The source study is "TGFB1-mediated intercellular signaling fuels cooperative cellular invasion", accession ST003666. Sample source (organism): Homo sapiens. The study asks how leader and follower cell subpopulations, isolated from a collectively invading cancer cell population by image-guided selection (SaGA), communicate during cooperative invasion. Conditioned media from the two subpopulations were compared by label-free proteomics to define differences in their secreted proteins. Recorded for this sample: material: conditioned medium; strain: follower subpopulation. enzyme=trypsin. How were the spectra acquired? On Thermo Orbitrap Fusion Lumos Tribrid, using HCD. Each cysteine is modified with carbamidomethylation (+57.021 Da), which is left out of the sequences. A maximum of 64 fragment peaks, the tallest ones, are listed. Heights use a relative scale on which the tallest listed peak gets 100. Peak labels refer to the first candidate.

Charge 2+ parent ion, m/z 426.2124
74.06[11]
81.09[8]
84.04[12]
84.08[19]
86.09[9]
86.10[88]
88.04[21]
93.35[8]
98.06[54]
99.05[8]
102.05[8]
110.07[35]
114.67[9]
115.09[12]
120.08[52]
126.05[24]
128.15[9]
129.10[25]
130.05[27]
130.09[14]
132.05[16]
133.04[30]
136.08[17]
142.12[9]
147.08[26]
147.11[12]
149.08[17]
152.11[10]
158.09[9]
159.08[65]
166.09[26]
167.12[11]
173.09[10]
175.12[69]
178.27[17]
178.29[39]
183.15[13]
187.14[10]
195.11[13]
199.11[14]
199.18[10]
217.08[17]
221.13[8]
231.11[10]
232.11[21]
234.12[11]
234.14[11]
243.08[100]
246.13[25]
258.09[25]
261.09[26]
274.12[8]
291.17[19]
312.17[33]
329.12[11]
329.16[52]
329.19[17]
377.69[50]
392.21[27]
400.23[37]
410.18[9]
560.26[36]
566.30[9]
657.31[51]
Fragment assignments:
y1	175.12
y3	329.19
y4	400.23
y5	560.26
y6	657.31
y6²⁺	329.16
y7²⁺	377.69
b2	195.11
y1-NH3	158.09
y3-NH3	312.17
a2	167.12
immonium C(cam)	133.04
ID: PPPCAPGR
Match probability: 0.99
Modifications: only the fixed ones
Theoretical neutral mass: 850.4120 Da
Precursor mass error: -2.0 ppm
Intensity explained: 27%
Source protein: Latent-transforming growth factor beta-binding protein 4 (LTBP4, Q8N2S1)
Position in protein: 595-602
Measured neutral mass: 850.410 Da
Cleavage: one end was not made by the enzyme
Order not fixed by the main ion series: P6-G7